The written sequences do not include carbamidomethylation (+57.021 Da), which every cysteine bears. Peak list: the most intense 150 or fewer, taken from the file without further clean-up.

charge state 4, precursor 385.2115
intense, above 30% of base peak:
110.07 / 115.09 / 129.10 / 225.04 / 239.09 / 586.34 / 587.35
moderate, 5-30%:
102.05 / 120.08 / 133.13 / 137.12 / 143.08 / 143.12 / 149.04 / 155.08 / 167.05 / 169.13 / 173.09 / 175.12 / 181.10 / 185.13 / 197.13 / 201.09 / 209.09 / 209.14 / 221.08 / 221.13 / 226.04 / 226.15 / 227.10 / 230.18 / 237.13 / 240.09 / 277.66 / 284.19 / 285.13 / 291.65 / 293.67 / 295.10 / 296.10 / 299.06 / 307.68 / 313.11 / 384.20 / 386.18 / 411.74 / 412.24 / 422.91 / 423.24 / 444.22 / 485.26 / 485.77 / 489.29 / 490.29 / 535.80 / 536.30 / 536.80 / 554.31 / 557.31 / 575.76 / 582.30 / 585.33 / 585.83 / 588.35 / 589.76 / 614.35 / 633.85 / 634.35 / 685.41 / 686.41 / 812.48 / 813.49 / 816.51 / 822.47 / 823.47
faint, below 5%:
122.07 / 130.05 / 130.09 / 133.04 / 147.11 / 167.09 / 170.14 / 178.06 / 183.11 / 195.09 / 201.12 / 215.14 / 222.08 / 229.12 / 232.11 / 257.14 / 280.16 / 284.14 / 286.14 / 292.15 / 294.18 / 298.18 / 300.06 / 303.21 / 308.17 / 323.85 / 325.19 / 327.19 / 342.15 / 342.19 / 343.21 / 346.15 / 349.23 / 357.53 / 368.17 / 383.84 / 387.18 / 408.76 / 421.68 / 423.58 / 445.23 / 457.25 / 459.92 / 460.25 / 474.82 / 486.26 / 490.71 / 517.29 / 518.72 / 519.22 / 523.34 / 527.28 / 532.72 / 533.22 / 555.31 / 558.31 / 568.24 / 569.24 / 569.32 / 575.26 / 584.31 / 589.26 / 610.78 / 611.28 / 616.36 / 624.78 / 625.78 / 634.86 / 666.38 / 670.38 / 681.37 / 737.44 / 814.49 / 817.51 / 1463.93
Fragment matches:
y(1)+ 175.12
y(2)+ 303.21
y(3)+ 489.29
y(4)+ 586.34
y(4)++ 293.67
y(5)+ 685.41
y(5)++ 343.21
y(6)+ 822.47
y(6)++ 411.74
y(7)+++ 323.85
y(8)++ 535.80
y(8)+++ 357.53
y(9)++ 585.33
y(10)++ 633.85
y(10)+++ 422.91
b(2)+ 143.08
y(4)-NH3+ 569.32
y(8)-NH3++ 527.28
a(2)+ 115.09
int(PVT-H2O) 280.16
int(PVT) 298.18
int(TFH-H2O) 368.17
int(FHV) 384.20
int(TFH) 386.18
int(PVTFH) 582.30
int(PVTFHV) 681.37
immonium E 102.05
immonium H 110.07
immonium F 120.08
y(4)++ iso1 294.18
int(TFH) iso1 387.18
y(6)++ iso1 412.24
y(10)+++ iso1 423.24
y(10)+++ iso2 423.58
y(8)++ iso1 536.30
y(8)++ iso2 536.80
y(9)++ iso1 585.83
y(4)+ iso1 587.35
y(4)+ iso2 588.35
y(10)++ iso1 634.35
y(10)++ iso2 634.86
y(5)+ iso1 686.41
y(6)+ iso1 823.47
ID: AAEPVTFHVPWKR
P(correct): 0.99
Modifications: none
Theoretical neutral mass: 1536.8201 Da
Backbone bonds with an ion: 11 of 12
Source protein: Uncharacterized protein C9orf40 (C9orf40, Q8IXQ3)
Organism: Homo sapiens
Neutral mass: 1536.817 Da
Residues the ladder does not order: none

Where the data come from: The sample was prepared from Homo sapiens. Protein digestion was performed with trypsin. Fragmentation type: HCD.